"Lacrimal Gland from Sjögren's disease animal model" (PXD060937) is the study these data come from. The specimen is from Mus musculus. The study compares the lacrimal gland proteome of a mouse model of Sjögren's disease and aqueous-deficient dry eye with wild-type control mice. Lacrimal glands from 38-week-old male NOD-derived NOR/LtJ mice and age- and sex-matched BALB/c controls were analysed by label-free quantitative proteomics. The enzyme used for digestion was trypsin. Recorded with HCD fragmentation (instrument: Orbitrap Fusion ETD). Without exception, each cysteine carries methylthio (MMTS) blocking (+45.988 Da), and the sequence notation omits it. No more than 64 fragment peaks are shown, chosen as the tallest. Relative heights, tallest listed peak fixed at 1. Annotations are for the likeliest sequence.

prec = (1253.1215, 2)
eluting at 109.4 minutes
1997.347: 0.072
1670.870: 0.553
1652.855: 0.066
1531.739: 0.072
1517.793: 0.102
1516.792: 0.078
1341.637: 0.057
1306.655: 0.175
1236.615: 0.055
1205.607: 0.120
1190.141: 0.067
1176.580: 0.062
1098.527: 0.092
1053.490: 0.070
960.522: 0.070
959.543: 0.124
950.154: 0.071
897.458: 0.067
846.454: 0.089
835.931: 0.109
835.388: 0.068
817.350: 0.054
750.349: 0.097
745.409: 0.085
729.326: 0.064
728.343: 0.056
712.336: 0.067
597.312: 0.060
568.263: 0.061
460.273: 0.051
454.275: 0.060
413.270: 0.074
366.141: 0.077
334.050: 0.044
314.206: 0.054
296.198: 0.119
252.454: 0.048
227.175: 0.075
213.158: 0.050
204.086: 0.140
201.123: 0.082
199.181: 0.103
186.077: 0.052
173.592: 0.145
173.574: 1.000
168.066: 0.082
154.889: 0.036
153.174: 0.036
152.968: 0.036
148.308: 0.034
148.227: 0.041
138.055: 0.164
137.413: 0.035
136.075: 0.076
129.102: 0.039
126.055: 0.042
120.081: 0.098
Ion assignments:
1670.870: y16+
1306.655: y12+
959.543: y9+
1205.607: y11+
296.198: b3-H2O+
835.931: y16++
1517.793: y14+ isotope
846.454: y8+
745.409: y7+
201.123: b2+
1516.792: y14+
413.270: b4+
1652.855: y16-H2O+
817.350: b8-H2O+
314.206: b3+
460.273: y4+
129.102: y1-H2O+
Possible sequences:
* LSLVCDSAPGPITMDLTGDLEALK [90%]
Modifications: only the fixed ones
Molecular formula: C107H181N25O37S3
Precursor error: +2.9 ppm
Explained intensity: 35%
Bond coverage: 11 of 23
Organism: Mus musculus
Order taken from the database: L1-S2, C5-A8, P9-G10, P11-I12, M14-D15, G18-L20, E21-K24